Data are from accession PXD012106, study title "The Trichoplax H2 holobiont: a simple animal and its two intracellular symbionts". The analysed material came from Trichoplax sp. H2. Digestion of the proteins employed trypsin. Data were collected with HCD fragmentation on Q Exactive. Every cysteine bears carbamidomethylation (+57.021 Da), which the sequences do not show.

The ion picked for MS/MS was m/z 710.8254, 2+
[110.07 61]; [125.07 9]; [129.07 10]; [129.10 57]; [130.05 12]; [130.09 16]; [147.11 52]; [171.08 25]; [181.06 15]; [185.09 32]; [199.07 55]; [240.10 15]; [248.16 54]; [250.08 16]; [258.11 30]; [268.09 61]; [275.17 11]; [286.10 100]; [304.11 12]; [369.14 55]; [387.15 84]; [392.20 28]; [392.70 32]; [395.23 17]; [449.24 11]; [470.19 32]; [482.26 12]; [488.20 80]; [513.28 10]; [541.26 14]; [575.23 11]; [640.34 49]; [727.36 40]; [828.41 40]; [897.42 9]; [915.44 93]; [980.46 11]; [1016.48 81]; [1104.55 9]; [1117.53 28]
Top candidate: [+42.0106]-SSSTTSTSGTSFTK
ID confidence: 99%
Could also be: none found
Modifications: acetylation on the N-terminus
Elemental formula: C57H93N15O27
Calculated monoisotopic mass: 1419.6365 Da
Precursor mass error: -0.2 ppm
Explained intensity: 61%
Protein: calcium/calmodulin-dependent protein kinase (TRIADDRAFT_50756, B3S632)
Protein positions: 2-15
Measured neutral mass: 1419.636 Da
Matched peaks: y1 +K 147.11 | y2 +T 248.16 | y3 +F 395.23 | y4 +S 482.26 | y7 +SGT 727.36 | y8 +T 828.41 | y9 +S 915.44 | y10 +T 1016.48 | y11 +T 1117.53 | b1 +[+42.0106]-S 130.05 | b3 +SS 304.11 | y1-H2O 129.10 | y1-NH3 130.09 | y9-H2O 897.42 | b2-H2O 199.07 | b3-H2O 286.10 | b4-H2O 387.15 | b5-H2O 488.20 | b6-H2O 575.23